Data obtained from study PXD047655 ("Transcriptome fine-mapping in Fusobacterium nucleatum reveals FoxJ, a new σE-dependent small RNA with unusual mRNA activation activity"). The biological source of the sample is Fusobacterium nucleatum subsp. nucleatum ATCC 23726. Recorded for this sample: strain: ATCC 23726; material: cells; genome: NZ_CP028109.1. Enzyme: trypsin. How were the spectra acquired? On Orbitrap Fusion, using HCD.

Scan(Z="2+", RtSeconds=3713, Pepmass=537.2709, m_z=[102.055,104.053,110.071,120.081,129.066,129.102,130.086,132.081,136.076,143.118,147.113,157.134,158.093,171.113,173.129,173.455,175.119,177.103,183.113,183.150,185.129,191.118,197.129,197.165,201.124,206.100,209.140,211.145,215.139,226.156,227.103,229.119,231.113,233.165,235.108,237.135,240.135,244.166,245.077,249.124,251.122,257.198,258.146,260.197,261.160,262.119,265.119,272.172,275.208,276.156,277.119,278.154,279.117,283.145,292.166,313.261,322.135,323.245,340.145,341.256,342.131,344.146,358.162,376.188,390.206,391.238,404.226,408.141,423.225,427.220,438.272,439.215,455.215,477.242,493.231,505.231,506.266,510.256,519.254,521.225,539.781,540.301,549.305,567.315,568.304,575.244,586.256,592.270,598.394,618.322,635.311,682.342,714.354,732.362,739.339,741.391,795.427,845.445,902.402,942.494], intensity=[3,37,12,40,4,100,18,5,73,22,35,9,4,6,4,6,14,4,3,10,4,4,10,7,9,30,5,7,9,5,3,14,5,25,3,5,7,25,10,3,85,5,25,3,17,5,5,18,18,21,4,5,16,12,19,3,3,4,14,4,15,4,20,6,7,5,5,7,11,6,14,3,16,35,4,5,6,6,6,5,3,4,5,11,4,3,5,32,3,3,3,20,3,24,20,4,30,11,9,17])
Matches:
1. MFLDEYKK 99%
Monoisotopic mass: 1072.5263 Da
Share of listed intensity explained: 46%
Backbone bonds with an ion: 7 of 7
Protein's organism: Fusobacterium nucleatum
Measured neutral mass: 1072.527 Da
Residues whose order the peaks leave open: none
Peak identities: 129.102 is y1-H2O, 251.122 is a2, 136.076 is Y immonium, 120.081 is F immonium, 104.053 is M immonium, 147.113 is y1, 795.427 is y6, 682.342 is y5, 358.162 is LDE internal, 130.086 is y1-NH3, 275.208 is y2, 942.494 is y7, 279.117 is b2, 455.215 is b7-H2O++, 438.272 is y3, 567.315 is y4, 408.141 is DEY internal, 376.188 is FLD internal, 505.231 is FLDE internal, 257.198 is y2-H2O, 549.305 is y4-H2O, 521.225 is LDEY internal, 102.055 is E immonium